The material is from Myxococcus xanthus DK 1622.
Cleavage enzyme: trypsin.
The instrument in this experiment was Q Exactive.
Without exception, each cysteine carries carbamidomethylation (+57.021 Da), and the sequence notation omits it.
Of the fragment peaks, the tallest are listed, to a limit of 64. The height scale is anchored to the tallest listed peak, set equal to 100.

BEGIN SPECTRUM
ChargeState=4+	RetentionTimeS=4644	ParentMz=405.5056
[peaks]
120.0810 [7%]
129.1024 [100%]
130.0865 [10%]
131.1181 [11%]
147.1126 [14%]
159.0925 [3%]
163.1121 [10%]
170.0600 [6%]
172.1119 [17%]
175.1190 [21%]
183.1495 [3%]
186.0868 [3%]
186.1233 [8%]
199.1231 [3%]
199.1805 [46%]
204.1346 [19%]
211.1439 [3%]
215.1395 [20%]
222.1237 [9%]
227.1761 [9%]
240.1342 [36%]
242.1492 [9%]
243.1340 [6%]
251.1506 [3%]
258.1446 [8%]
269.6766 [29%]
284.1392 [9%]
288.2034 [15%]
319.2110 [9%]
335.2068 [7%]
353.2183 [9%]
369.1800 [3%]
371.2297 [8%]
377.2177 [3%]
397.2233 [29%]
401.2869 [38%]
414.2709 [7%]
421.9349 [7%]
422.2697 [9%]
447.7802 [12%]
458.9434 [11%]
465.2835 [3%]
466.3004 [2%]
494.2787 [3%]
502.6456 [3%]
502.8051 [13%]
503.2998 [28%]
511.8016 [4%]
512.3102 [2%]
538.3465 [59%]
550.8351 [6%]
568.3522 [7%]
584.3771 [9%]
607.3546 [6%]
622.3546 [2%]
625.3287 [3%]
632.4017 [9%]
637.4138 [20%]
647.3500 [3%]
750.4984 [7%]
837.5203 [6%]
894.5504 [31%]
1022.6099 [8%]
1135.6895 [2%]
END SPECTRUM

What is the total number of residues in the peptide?
14 residues in total.

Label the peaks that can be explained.
175.12 [y1 +R]; 288.20 [y2 +L]; 401.29 [y3 +L]; 538.35 [y4 +H]; 269.68 [y4^2+]; 637.41 [y5 +V]; 319.21 [y5^2+]; 750.50 [y6 +L]; 894.55 [y8 +GS]; 447.78 [y8^2+]; 1022.61 [y9 +Q]; 1135.69 [y10 +L]; 568.35 [y10^2+]; 632.40 [y11^2+ +K]; 421.93 [y11^3+]; 502.65 [y13^3+ +LE]; 227.18 [b2 +LL]; 502.81 [y9-18^2+]; 503.30 [y9-17^2+]; 466.30 [b4-18]; 199.18 [a2]; 186.09 [internal QG]; 215.14 [internal LE-28]; 240.13 [internal EK-18]; 242.15 [internal LQ]; 243.13 [internal LE]; 251.15 [internal HL]; 258.14 [internal EK]; 353.22 [internal LEK-18]; 371.23 [internal LEK]; 422.27 [y11^3+ 13C]

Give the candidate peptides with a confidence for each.
LLEKLQGSLVHLLR [almost certain]